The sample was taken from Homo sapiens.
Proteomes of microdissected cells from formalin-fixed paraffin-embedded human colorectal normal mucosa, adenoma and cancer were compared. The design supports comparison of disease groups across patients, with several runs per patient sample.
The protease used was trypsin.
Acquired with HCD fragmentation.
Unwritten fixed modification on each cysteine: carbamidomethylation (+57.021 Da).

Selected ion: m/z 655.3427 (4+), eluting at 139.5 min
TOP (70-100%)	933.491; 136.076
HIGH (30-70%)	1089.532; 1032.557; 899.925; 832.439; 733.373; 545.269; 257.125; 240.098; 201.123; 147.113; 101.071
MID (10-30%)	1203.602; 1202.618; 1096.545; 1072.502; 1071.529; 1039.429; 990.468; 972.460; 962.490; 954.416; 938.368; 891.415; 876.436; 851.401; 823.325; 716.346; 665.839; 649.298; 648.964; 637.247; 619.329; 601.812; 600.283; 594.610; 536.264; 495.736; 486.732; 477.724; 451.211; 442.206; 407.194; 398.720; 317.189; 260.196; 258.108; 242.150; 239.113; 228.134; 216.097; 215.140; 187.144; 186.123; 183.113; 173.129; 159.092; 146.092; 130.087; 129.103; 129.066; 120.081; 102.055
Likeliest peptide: EQFERQTAVLQQQVTVNTEELK, probability 0.99
Elemental formula: C112H184N32O40; Precursor error: +2.6 ppm; Matched intensity: 64%; Bond coverage: 12 of 21; From protein: Keratin, type I cytoskeletal 20 (KRT20, P35900); Residues: 259-280; Protein's organism: Homo sapiens; Observed mass: 2617.342 Da; Residues the ladder does not order: E1-Q2, F3-A8, T18-E20
Explained peaks: {"imm(Q)": 101.07, "a1": 102.06, "imm(F)": 120.08, "y1-H2O": 129.10, "y1-NH3": 130.09, "y1": 147.11, "VT-CO internal": 173.13, "VT-H2O internal": 183.11, "VT internal": 201.12, "NT internal": 216.10, "QV internal": 228.13, "b2-H2O": 240.10, "LQ internal": 242.15, "QQ internal": 257.13, "b2": 258.11, "y2": 260.20, "b7-H2O 2+": 451.21, "b8-H2O 2+": 486.73, "b8 2+": 495.74, "b9-H2O 2+": 536.26, "b9 2+": 545.27, "b10 2+": 601.81, "y5": 619.33, "b11 2+": 665.84, "y6-NH3": 716.35, "y6": 733.37, "y7": 832.44, "y8": 933.49, "b8-H2O": 972.46, "b8": 990.47, "y9": 1032.56, "b9-H2O": 1071.53, "b9-NH3": 1072.50, "b9": 1089.53, "b10": 1202.62}